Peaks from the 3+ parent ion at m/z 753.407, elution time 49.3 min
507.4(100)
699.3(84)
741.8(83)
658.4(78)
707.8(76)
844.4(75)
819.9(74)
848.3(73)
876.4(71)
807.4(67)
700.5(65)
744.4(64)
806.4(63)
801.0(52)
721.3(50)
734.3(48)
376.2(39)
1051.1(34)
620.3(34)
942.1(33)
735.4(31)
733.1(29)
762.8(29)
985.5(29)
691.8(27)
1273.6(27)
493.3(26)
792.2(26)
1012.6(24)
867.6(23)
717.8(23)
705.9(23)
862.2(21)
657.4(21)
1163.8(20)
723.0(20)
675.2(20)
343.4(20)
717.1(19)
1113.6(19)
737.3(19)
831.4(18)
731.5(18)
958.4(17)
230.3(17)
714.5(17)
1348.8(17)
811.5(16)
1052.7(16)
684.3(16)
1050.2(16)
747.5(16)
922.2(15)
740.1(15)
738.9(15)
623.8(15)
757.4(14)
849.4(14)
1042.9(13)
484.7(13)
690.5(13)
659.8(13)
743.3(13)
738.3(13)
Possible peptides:
1) (tmt)-LSLDVSPATC(cam)HNNIMK(tmt), 0.99
Molecular formula: C91[13C]8H166N24[15N]2O29S2; Matched intensity: 44%; Cleavages seen: 13 of 15; From protein: von Willebrand factor (Vwf, Q8CIZ8); Protein positions: 1037-1052; Organism: Mus musculus
Ion assignments: 376.2 -> y1, 493.3 -> y6++, 620.3 -> y3, 623.8 -> y8++, 658.4 -> b4, 659.8 -> y9++, 705.9 -> b11++, 707.8 -> y10++, 734.3 -> y4, 747.5 -> precursor-H2O+++, 757.4 -> b5, 762.8 -> b12++, 801.0 -> y12++, 819.9 -> b13++, 831.4 -> y5-NH3, 844.4 -> b6, 848.3 -> y5, 849.4 -> y5 isotope, 876.4 -> b14++, 942.1 -> b15++, 958.4 -> y15++, 985.5 -> y6, 1012.6 -> b8, 1113.6 -> b9, 1273.6 -> b10

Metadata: Species sampled: Mus musculus. The sample: material: liver; strain: Collaborative Cross inbred strains (mixed); mixed: 10 Collaborative Cross mice of both sexes plus pooled reference channel. Enzyme: trypsin. Run on Orbitrap Fusion Lumos, fragmented with CID. Fragment m/z values are accurate only to about 0.5.